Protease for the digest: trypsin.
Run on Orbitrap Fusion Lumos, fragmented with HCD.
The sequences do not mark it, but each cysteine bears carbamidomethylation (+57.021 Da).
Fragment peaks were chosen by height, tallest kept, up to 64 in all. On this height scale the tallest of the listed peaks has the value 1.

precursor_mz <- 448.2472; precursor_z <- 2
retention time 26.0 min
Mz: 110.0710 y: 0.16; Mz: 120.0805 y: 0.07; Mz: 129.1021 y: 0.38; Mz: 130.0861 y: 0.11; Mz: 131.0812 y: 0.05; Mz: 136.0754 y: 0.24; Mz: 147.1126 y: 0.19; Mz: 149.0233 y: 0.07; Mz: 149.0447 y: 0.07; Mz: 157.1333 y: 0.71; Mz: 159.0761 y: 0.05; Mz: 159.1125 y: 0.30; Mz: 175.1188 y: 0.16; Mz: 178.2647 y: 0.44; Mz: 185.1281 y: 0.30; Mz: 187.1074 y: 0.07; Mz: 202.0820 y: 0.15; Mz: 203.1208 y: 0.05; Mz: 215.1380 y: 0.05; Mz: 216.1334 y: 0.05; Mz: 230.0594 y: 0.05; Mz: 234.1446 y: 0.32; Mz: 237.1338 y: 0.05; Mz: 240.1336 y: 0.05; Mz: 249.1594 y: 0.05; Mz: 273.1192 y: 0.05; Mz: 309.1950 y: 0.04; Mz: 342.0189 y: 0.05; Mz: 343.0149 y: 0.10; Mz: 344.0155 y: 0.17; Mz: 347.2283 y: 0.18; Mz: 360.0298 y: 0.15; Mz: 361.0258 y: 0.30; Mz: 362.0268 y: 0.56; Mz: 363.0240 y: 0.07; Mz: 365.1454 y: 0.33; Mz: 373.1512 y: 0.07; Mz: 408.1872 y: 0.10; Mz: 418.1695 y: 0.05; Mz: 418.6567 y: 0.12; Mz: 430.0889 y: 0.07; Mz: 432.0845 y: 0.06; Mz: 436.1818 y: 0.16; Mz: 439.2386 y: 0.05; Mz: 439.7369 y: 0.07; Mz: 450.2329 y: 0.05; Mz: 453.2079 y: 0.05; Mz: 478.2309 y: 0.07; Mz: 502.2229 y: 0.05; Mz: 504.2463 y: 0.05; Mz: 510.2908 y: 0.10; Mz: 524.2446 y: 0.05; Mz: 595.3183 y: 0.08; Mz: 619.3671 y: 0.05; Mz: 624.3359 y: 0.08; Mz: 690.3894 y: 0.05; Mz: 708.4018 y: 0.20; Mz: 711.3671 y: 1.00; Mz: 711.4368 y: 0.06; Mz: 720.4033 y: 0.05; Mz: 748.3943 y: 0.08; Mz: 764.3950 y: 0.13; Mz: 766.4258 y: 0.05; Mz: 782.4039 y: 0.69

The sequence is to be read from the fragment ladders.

Given a precursor m/z of 448.2472 and a charge of 2+, the neutral mass equals 894.480 Da.

y series, read from the C-terminus, beginning at water plus a proton (19.018):
y1 147.1126: +128.0948 = K
y2 234.1446: +87.0320 = S
y3 347.2283: +113.0837 = L/I
y4 510.2908: +163.0625 = Y
y5 624.3359: +114.0451 = N
y6 711.3671: +87.0312 = S
y7 782.4039: +71.0368 = A
Beyond the last y ion, up to the whole peptide (MH+): 113.08 = L/I

The peptide LASNYISK is the match, with a theoretical mass of 894.481 Da. Telling L from I takes more than these masses.

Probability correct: 99%
Fragment matches: 129.10 -> y1-H2O | 130.09 -> y1-NH3 | 131.08 -> int. AS-CO | 136.08 -> immonium Y | 147.11 -> y1 | 157.13 -> a2 | 159.08 -> int. AS | 185.13 -> b2 | 202.08 -> int. SN | 216.13 -> y2-H2O | 234.14 -> y2 | 273.12 -> int. ASN | 347.23 -> y3 | 365.15 -> int. SNY | 436.18 -> int. ASNY | 439.24 -> precursor-H2O 2+ | 439.74 -> precursor-NH3 2+ | 478.23 -> int. SNYI | 510.29 -> y4 | 624.34 -> y5 | 711.37 -> y6 | 764.40 -> y7-H2O | 782.40 -> y7